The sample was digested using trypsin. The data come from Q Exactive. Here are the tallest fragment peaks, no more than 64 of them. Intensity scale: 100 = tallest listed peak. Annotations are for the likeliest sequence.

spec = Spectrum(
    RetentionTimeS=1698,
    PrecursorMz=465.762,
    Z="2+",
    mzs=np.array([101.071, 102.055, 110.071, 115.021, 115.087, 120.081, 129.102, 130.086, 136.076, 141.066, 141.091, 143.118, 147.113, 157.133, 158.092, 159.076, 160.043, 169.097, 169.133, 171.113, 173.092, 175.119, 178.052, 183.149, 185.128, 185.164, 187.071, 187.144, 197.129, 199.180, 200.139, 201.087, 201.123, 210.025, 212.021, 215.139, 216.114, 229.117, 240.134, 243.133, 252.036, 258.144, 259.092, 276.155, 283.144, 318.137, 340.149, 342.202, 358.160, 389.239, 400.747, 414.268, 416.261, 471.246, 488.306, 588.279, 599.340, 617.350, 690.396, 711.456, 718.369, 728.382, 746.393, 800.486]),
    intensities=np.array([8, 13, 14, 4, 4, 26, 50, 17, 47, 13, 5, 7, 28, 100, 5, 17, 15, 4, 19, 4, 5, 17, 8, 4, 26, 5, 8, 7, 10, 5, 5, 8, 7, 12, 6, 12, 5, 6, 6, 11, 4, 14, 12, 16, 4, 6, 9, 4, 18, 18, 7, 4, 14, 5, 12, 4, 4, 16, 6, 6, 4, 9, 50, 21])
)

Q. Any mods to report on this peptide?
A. Nope.

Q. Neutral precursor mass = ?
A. It is 929.509 Da, since (m/z − 1.00728) × 2 gives that value.

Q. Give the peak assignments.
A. 147.113 = y1+ | 276.155 = y2+ | 389.239 = y3+ | 488.306 = y4+ | 617.350 = y5+ | 746.393 = y6+ | 185.128 = b2+ | 129.102 = y1-H2O+ | 130.086 = y1-NH3+ | 258.144 = y2-H2O+ | 599.340 = y5-H2O+ | 728.382 = y6-H2O+ | 157.133 = a2+ | 340.149 = int EEV-H2O | 342.202 = int EVL | 358.160 = int EEV | 471.246 = int LEEV | 102.055 = imm E

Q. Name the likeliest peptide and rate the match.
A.
1. ALEEVLEK - very high

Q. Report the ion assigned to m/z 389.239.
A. The peak at m/z 389.239 is assigned to y3+, which represents the last 3 residues (LEK), charge 1+.

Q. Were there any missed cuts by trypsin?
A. The peptide contains none.

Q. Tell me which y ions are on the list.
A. y1, y2, y3, y4, y5 and y6.